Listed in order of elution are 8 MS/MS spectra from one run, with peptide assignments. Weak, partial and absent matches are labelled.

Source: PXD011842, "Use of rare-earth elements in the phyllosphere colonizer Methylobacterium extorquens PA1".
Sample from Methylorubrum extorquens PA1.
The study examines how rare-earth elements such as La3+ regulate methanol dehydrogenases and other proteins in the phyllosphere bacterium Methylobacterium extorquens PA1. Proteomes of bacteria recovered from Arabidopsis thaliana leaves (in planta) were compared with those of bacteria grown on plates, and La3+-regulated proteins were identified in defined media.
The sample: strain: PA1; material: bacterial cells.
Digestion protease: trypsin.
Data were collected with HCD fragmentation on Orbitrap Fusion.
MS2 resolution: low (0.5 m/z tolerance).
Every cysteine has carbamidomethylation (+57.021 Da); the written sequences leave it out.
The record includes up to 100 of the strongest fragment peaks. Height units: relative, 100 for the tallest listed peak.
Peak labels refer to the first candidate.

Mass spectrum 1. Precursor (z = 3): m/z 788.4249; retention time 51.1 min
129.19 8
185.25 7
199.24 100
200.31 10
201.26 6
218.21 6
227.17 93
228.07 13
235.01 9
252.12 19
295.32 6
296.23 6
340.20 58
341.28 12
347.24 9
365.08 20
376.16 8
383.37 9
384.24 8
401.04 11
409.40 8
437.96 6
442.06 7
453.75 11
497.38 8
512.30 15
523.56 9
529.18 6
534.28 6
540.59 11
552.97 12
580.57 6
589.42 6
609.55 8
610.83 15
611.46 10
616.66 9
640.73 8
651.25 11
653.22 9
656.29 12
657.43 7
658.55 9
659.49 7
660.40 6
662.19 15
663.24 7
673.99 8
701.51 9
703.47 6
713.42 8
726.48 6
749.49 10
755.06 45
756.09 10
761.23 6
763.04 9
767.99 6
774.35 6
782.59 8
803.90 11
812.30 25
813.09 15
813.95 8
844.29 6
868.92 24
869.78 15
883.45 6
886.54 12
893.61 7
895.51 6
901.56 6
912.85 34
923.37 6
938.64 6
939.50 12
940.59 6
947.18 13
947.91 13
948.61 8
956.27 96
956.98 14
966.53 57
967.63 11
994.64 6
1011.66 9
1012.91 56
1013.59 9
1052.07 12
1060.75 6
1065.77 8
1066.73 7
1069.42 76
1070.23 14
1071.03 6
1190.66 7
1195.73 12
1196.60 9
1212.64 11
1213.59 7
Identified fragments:
129.19  y1-18
199.24  a2
218.21  y2
227.17  b2
340.20  b3
376.16  y4
540.59  b5
653.22  y6
726.48  y14^2+
755.06  y15^2+
782.59  prec-18^3+
812.30  y16^2+
868.92  y17^2+
895.51  b9-17
912.85  y18^2+ or b18^2+
939.50  y9
940.59  y9 13C
956.27  y19^2+
994.64  b19^2+
1012.91  y20^2+
1069.42  y21^2+
1195.73  y12
1196.60  y12 13C
Top hit: IIIISSIN(deam)GQKGQAGQTNYSAAK
Certainty: 65%
Next best: IIIISSINGQKGQAGQTN(deam)YSAAK [10%]; IIIISSINGQKGQAGQ(deam)TNYSAAK [10%]

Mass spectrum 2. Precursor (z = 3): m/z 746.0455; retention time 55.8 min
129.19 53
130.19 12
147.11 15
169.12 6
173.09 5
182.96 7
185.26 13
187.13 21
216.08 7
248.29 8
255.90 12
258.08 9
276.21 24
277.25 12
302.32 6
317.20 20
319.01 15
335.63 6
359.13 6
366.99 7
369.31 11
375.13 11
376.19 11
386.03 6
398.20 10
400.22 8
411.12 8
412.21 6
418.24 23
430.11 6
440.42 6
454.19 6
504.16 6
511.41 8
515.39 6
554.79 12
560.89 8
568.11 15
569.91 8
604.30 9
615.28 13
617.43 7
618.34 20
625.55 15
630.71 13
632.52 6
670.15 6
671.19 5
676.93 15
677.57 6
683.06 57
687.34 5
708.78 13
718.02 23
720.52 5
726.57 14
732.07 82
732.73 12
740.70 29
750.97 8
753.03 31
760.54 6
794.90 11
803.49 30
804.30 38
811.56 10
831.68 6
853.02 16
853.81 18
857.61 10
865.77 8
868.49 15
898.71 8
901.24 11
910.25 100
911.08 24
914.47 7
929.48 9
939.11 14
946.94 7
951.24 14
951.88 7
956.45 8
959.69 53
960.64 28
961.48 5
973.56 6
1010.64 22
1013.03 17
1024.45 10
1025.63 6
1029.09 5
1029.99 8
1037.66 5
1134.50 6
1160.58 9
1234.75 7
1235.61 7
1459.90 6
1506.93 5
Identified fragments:
129.19  y1-18
147.11  y1
317.20  y3
400.22  b3-18
418.24  b3
617.43  y12^2+
683.06  y20^3+
753.03  y15^2+
760.54  y7
803.49  b7 or y16^2+
853.02  y17^2+
910.25  y18^2+
929.48  y9-17
959.69  y19^2+
Top hit: (carb)-FKVNVTAAETADDASRAEAVK
Certainty: 80%
Next best: -

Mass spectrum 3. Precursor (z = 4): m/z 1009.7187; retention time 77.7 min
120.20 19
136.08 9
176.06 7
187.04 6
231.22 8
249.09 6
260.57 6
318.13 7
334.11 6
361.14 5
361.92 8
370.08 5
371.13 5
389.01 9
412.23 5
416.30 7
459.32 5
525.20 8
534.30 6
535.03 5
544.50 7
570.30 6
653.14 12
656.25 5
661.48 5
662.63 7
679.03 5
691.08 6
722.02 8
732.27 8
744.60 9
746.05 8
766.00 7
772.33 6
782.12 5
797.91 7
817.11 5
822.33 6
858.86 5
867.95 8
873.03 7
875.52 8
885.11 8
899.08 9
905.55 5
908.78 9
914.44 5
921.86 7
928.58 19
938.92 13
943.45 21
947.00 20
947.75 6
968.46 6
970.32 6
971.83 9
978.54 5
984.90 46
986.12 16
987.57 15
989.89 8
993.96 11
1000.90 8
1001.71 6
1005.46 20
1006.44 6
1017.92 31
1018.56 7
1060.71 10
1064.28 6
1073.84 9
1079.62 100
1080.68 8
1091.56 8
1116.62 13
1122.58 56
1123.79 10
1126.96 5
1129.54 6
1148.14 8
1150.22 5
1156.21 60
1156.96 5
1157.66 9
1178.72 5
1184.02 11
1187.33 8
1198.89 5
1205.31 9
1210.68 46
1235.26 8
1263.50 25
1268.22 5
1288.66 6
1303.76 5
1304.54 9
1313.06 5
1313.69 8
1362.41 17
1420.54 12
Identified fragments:
120.20  immonium F
136.08  immonium Y
249.09  b2
318.13  b3-18
361.14  y3
570.30  b5
908.78  y25^3+
984.90  y27^3+
1005.46  prec-18^4+
1017.92  y28^3+
1060.71  y29^3+
1079.62  y20^2+
1122.58  y31^3+
1148.14  y21^2+
1156.21  y32^3+
1184.02  y22^2+
1210.68  y33^3+
1303.76  y12
1313.06  y24^2+
1420.54  y26^2+
Top hit: FTSAYTEGQVIDVCVAHGEGN(deam)YFADSETIGRLEGEGR
Certainty: 35%
Next best: FTSAYTEGQVIDVCVAHGEGNYFADSETIGRLEGEGR(cit) [25%]; FTSAYTEGQVIDVCVAHGEGNYFADSETIGR(cit)LEGEGR [10%]

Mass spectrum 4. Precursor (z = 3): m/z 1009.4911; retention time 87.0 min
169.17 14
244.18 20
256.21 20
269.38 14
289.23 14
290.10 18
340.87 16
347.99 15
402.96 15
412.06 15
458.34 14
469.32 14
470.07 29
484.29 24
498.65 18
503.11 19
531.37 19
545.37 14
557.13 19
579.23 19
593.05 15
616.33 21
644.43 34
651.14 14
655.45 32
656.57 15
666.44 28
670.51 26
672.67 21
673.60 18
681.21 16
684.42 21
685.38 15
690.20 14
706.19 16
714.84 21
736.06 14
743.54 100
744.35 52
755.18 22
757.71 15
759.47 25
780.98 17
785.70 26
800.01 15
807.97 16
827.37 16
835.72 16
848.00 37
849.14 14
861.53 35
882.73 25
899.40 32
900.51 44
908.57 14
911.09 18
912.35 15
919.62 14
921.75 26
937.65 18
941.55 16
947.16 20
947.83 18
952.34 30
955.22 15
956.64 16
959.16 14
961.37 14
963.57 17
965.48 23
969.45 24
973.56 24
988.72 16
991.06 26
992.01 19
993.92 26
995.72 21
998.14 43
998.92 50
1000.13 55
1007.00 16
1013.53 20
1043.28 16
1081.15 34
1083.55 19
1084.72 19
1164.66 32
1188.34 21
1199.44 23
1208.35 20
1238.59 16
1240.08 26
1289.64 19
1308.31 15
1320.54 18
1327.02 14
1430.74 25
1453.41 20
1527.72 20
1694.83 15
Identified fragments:
256.21  b3
289.23  y2
531.37  y4
593.05  y11^2+
644.43  b11^2+
666.44  y12^2+
743.54  y6
744.35  y6 13C
848.00  b16^2+
899.40  y8
921.75  b17^2+
1083.55  y10
1694.83  b16
Top hit: LAAM(ox)EAMWHTEPAPAAFTAIGVPDLENR with an M+1 precursor
Certainty: 20%
Next best: LAAMEAM(ox)WHTEPAPAAFTAIGVPDLENR with an M+1 precursor [15%]

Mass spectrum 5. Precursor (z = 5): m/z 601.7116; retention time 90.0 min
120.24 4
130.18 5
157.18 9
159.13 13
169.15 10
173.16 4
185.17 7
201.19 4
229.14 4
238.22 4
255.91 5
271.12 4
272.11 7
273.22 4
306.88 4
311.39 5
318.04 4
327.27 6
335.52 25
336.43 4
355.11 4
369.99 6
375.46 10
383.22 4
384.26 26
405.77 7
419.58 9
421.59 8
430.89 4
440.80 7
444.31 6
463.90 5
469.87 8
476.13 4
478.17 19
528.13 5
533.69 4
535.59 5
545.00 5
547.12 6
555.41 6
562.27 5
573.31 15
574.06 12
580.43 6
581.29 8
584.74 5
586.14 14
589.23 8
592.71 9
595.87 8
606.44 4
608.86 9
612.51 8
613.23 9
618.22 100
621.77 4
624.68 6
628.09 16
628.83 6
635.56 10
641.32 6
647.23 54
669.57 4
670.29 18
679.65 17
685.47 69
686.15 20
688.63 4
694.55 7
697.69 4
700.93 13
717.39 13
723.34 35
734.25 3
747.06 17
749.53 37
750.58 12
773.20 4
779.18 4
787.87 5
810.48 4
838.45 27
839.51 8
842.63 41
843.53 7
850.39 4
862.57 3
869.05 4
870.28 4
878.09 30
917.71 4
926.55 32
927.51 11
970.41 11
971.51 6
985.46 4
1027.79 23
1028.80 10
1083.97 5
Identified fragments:
157.18  y1-18
159.13  immonium W
173.16  b2
272.11  y2
384.26  b7^2+
444.31  b4
573.31  b5
612.51  y5
618.22  y15^3+
628.09  y10^2+
647.23  y16^3+
670.29  b6
685.47  y17^3+ or y11^2+
723.34  y18^3+
747.06  y19^3+
749.53  y12^2+ or b7-18
838.45  b8
839.51  b8 13C
842.63  y7 or y13^2+
878.09  y14^2+
926.55  y15^2+
970.41  y16^2+
1027.79  y17^2+
Top hit: N(deam)GDREPPALDSPAWKDWLLTELARPR
Certainty: 95%
Next best: -
Monoisotopic mass: 3003.5203 Da | Protein's organism: Methylorubrum extorquens

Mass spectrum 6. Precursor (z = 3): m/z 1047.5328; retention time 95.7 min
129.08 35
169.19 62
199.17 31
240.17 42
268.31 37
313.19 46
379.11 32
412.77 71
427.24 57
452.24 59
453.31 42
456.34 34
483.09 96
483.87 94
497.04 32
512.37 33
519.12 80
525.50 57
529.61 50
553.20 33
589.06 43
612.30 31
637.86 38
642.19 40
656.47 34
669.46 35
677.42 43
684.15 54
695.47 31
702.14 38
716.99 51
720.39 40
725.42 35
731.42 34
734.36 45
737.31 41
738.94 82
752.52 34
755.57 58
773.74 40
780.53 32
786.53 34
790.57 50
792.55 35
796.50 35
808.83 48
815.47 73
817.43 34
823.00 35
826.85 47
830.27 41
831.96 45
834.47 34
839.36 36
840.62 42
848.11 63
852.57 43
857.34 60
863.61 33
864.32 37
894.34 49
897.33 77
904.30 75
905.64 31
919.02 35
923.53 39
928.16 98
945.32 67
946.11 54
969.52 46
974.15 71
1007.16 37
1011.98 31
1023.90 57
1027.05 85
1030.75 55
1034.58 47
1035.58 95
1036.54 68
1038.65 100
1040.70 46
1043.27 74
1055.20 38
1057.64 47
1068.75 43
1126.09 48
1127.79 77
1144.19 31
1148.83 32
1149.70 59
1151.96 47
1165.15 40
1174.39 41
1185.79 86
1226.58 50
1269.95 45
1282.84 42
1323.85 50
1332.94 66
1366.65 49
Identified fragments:
452.24  y4
815.47  y7
848.11  b17^2+
852.57  b9
1057.64  y9
1149.70  b12
1185.79  y11
Top hit: AAAADRQPALALTDTNNLFGALEFSEYAAK with an M+1 precursor
Certainty: 75%
Next best: -

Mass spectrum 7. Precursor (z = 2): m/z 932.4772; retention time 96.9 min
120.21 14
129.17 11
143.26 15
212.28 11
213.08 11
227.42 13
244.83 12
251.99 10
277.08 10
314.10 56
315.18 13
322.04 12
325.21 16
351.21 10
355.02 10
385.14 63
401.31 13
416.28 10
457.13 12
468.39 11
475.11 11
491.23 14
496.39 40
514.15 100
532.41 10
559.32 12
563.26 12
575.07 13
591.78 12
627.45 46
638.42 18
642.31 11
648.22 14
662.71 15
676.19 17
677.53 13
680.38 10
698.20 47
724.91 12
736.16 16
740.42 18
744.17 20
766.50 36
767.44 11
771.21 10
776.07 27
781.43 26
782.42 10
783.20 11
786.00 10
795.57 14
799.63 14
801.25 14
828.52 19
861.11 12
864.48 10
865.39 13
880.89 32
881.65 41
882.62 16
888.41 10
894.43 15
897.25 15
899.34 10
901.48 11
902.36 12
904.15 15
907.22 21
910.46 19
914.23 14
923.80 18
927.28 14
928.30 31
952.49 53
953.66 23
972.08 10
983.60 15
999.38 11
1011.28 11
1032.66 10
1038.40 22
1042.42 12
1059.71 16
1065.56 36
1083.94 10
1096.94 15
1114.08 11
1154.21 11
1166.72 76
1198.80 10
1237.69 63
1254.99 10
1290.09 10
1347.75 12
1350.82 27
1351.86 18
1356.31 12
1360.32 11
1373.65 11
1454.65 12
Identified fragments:
120.21  immonium F
314.10  b3
385.14  b4
491.23  y4
496.39  b5-18
514.15  b5
627.45  b6
638.42  y5
680.38  b7-18
698.20  b7
740.42  y13^2+
766.50  y6
767.44  y6 13C
776.07  y14^2+
781.43  b8-18
782.42  b8-18 13C
864.48  y7-17
881.65  y7
882.62  y7 13C
894.43  b9-18
923.80  prec-18^2+
952.49  y8
953.66  y8 13C
983.60  b10
1065.56  y9
1166.72  y10
1237.69  y11
1350.82  y12
1351.86  y12 13C
1373.65  b13
Top hit: (fo)-LGDAELATLADKFTQSR
Certainty: 85%
Next best: -
Monoisotopic mass: 1862.9374 Da

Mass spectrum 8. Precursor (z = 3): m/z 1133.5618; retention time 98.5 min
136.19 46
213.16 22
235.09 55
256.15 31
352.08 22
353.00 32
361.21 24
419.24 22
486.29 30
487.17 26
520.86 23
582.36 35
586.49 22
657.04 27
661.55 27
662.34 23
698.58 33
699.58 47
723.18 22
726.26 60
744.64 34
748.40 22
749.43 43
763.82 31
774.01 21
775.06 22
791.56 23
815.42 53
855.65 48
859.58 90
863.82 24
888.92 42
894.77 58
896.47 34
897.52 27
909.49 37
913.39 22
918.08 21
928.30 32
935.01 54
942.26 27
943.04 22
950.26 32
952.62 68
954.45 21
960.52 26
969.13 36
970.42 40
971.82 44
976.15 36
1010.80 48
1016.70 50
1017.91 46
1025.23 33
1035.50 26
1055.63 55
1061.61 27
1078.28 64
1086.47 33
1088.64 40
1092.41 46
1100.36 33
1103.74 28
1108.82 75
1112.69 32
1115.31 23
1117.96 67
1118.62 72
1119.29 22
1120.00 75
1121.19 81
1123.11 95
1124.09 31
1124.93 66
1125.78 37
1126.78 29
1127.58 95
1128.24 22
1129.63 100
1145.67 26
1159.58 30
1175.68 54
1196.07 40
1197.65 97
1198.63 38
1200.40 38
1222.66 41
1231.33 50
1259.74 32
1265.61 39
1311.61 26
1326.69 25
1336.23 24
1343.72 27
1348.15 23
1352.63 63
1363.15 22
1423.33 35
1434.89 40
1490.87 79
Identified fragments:
136.19  immonium Y
235.09  b2
419.24  b4
863.82  y15^2+
894.77  b16^2+
913.39  y16^2+
970.42  y8
1055.63  y28^3+
1145.67  b10
1196.07  y21^2+
1326.69  y11
1343.72  y24-18^2+
1352.63  y24^2+
1490.87  y26^2+
Top hit: YALALYELAHDQGQVDDVAKN(deam)LDAFDALYR
Certainty: 75%
Next best: YALALYELAHDQGQVDDVAKNLDAFDALYR with an M+1 precursor [10%]; YALALYELAHDQGQ(deam)VDDVAKNLDAFDALYR [5%]
Protein's organism: Methylorubrum extorquens